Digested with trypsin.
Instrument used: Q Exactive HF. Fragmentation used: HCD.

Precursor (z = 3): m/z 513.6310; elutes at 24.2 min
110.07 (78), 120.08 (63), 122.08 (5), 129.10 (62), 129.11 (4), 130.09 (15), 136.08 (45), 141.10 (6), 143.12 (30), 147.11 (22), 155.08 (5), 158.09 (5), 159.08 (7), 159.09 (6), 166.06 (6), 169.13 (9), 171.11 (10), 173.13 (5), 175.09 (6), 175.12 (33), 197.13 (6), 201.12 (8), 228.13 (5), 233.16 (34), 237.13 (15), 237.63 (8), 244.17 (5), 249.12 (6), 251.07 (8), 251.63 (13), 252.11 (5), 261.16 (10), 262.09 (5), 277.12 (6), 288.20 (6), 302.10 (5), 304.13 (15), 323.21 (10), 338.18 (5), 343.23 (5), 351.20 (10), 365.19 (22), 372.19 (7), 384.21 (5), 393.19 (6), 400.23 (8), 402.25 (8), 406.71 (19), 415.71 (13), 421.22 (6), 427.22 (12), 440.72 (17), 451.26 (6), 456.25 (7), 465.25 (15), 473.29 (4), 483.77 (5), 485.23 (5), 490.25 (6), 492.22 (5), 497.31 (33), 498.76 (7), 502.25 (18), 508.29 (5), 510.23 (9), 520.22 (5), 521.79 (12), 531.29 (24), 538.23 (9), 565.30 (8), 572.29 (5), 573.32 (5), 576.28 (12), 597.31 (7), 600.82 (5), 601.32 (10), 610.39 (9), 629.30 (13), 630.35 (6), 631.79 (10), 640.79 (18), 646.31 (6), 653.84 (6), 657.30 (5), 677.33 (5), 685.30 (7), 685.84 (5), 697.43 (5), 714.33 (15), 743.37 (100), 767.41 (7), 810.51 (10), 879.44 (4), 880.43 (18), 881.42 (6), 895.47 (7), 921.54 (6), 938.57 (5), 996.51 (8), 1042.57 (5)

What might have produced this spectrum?
* HNIHVQTVLPGPVK (very strong, 99%)

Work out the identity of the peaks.
110.07 [imm H], 129.10 [y1-H2O], 497.31 [y5], 147.11 [y1], 365.19 [b3], 406.71 [b7-H2O 2+], 502.25 [b4], 130.09 [y1-NH3], 465.25 [b8 2+], 251.63 [b4 2+], 415.71 [b7 2+], 521.79 [b9 2+], 601.32 [b5], 351.20 [internal-PGPV], 810.51 [y8], 610.39 [y6], 456.25 [b8-H2O 2+], 921.54 [y9-NH3], 343.23 [y3], 252.11 [b2], 1042.57 [b9], 485.23 [b4-NH3], 938.57 [y9]
Looks chimeric with: LFEGDVHPDENIR, charge 3, m/z 514.25; its peaks: 175.12 [y1], 261.16 [b2], 288.20 [y2], 402.25 [y3], 531.29 [y4], 646.31 [y5], 743.37 [y6], 880.43 [y7]